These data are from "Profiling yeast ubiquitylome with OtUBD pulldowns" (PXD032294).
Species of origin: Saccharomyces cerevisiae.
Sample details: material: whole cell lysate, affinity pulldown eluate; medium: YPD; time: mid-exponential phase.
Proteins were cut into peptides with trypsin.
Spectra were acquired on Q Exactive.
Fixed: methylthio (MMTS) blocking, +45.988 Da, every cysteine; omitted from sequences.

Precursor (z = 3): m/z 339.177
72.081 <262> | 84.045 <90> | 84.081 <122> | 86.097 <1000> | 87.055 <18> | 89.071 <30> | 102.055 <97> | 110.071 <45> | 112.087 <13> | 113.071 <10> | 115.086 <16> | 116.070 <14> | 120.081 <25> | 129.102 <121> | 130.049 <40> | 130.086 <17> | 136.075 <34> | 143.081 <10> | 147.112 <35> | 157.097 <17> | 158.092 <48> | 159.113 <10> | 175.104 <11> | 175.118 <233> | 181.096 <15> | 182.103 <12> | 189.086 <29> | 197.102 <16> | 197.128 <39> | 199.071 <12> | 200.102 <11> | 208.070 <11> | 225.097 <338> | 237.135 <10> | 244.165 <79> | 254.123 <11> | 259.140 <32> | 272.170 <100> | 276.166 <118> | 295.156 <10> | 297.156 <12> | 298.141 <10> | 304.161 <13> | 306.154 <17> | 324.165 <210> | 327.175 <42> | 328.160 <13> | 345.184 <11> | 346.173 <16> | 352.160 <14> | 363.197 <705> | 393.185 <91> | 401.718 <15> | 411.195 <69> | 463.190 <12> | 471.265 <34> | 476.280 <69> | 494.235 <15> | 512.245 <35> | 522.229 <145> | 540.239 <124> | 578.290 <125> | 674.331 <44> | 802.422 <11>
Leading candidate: SHVSEISTR
Certainty: 0.99
Lower-ranked matches: none
Elemental formula: C41H70N14O16 | Explained intensity: 76% | Cleavages seen: 7 of 8 | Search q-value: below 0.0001 | From protein: eIF-2-alpha kinase activator GCN1 (GCN1, P33892) | Residues: 808-816 | Protein's organism: Saccharomyces cerevisiae | Stretches of unproven order: S1-H2
Fragment ions:
72.081 <262> = imm. V | 84.045 <90> = imm. E-H2O | 84.081 <122> = ? | 86.097 <1000> = imm. L/I | 87.055 <18> = ? | 89.071 <30> = ? | 102.055 <97> = imm. E | 110.071 <45> = imm. H | 112.087 <13> = imm. R-NH3 | 113.071 <10> = ? | 115.086 <16> = ? | 116.070 <14> = ? | 120.081 <25> = ? | 129.102 <121> = ? | 130.049 <40> = ? | 130.086 <17> = ? | 136.075 <34> = ? | 143.081 <10> = ? | 147.112 <35> = ? | 157.097 <17> = ? | 158.092 <48> = y1-NH3 | 159.113 <10> = ? | 175.104 <11> = ? | 175.118 <233> = y1 | 181.096 <15> = ? | 182.103 <12> = y3 2+ | 189.086 <29> = ST internal | 197.102 <16> = a2 | 197.128 <39> = ? | 199.071 <12> = ? | 200.102 <11> = ? | 208.070 <11> = ? | 225.097 <338> = b2 | 237.135 <10> = HV internal | 244.165 <79> = ? | 254.123 <11> = ? | 259.140 <32> = y2-NH3 | 272.170 <100> = ? | 276.166 <118> = y2 | 295.156 <10> = ? | 297.156 <12> = ? | 298.141 <10> = ? | 304.161 <13> = ? | 306.154 <17> = b3-H2O | 324.165 <210> = b3 | 327.175 <42> = ? | 328.160 <13> = ? | 345.184 <11> = y3-H2O | 346.173 <16> = y3-NH3 | 352.160 <14> = ? | 363.197 <705> = y3 | 393.185 <91> = b4-H2O | 401.718 <15> = ? | 411.195 <69> = b4 | 463.190 <12> = ? | 471.265 <34> = ? | 476.280 <69> = y4 | 494.235 <15> = ? | 512.245 <35> = a5 | 522.229 <145> = b5-H2O | 540.239 <124> = b5 | 578.290 <125> = ? | 674.331 <44> = ? | 802.422 <11> = ?